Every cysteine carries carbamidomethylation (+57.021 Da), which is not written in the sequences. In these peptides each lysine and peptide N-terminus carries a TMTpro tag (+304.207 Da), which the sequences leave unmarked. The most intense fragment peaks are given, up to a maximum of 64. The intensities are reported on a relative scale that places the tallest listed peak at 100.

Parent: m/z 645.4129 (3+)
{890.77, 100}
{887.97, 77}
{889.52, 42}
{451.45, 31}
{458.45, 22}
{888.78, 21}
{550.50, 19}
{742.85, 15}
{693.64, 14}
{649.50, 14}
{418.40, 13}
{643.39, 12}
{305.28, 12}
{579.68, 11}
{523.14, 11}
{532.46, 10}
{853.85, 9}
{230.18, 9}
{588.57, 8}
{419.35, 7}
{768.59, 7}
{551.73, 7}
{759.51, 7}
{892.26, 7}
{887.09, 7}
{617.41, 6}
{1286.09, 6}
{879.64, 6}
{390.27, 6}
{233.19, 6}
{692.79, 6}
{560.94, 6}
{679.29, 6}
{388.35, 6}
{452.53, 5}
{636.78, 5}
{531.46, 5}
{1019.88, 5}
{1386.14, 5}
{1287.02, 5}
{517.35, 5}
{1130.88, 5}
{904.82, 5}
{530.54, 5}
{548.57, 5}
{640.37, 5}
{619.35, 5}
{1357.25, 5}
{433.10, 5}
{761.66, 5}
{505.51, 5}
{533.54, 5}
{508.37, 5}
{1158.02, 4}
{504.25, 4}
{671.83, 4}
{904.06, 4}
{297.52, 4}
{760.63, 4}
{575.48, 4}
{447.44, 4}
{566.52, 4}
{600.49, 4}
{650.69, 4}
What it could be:
  LLRIDELQVVK, probability 0.99
Modifications: only the fixed ones | Elemental formula: C76[13C]14H158N18[15N]4O23 | Precursor error: -2.7 ppm | Explained intensity: 41% | Bonds covered: 8 of 10 | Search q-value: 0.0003 | Protein match: E3 ubiquitin-protein ligase UBR5 (Ubr5, Q80TP3) | Protein's organism: Mus musculus | Measured neutral mass: 1933.217 Da | Stretches of unproven order: R3-D5
Assigned peaks: b1 (418.40); y1 (451.45); y1 isotope (452.53); b5++ (458.45); b6++ (523.14); b2 (531.46); y2-H2O (532.46); y2 (550.50); b7++ (579.68); b8++ (643.39); y3 (649.50); y3 isotope (650.69); b10++ (742.85); y5 (890.77); y6 (1019.88)

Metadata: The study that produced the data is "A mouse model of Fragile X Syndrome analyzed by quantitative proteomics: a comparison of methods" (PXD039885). The origin of the sample is Mus musculus. Sample details: material: cerebellum; tmt mix: wild type and Fmr1 knockout. Protease used: trypsin. Fragmentation: HCD; instrument: Orbitrap Eclipse. Fragment m/z values are accurate only to about 0.5.